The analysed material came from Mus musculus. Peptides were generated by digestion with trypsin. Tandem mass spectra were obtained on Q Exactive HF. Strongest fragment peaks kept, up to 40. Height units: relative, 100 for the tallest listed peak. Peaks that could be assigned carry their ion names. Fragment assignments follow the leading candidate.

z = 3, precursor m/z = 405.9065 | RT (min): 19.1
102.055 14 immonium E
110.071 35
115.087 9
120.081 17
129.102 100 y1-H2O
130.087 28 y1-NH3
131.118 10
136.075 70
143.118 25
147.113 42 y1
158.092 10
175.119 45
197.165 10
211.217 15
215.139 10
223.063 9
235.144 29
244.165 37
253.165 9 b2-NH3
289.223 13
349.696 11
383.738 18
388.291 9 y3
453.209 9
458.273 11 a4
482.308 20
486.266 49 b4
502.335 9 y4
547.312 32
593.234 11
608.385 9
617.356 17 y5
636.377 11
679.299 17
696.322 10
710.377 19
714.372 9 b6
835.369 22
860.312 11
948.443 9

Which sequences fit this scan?
LRSEIDNLKK
Confidence: confident, 99%
Alternative assignments: -

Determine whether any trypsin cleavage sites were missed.
2 left uncut: after R2 and K9.

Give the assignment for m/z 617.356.
The peak at m/z 617.356 comes from y5, that is, the last 5 residues (DNLKK), charge 1+.